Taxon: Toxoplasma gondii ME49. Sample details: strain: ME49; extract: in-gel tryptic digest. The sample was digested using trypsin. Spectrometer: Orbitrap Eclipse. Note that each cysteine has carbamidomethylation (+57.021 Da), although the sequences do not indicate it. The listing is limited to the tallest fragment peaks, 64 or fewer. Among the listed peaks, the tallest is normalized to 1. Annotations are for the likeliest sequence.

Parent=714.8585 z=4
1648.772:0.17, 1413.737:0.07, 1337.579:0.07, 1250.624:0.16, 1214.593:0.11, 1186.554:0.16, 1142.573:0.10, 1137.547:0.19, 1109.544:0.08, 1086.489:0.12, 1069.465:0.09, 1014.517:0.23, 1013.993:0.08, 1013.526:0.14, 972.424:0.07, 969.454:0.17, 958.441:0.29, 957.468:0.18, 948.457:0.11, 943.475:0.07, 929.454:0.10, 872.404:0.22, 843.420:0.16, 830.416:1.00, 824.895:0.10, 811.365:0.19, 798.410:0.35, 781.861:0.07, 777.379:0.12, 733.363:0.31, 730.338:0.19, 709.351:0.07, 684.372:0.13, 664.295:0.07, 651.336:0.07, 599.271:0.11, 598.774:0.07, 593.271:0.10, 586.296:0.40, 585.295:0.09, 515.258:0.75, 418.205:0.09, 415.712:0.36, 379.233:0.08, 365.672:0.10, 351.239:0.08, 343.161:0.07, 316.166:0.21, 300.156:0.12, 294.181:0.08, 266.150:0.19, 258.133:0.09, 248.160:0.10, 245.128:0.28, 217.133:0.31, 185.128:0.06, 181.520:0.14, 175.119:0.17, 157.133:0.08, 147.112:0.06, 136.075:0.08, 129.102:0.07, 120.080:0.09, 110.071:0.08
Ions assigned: {"175.119": "y_1", "418.205": "y_4", "515.258": "y_5", "258.133": "y_5++", "586.296": "y_6", "733.363": "y_7", "830.416": "y_8", "415.712": "y_8++", "185.128": "b_2", "300.156": "b_3", "777.379": "b_7", "1648.772": "b_16", "824.895": "b_16++", "957.468": "b_19++", "843.420": "y_17-H2O++", "948.457": "b_19-H2O++", "157.133": "a_2", "217.133": "int. PF-CO", "245.128": "int. PF", "266.150": "int. PPA", "316.166": "int. PFA", "379.233": "int. PPAL", "110.071": "imm(H)", "120.080": "imm(F)", "136.075": "imm(Y)"}
Putative peptide: LADYTNVPAAHAHGTEPPALPFAPGADR (confidence 90%)
Modified residues: none
Molecular formula: C128H190N36O39
Cleavages seen: 11 of 27
From protein: Formin FRM1 (FRM1, S8F5G6)
Position in protein: 563-590
Protein's organism: Toxoplasma gondii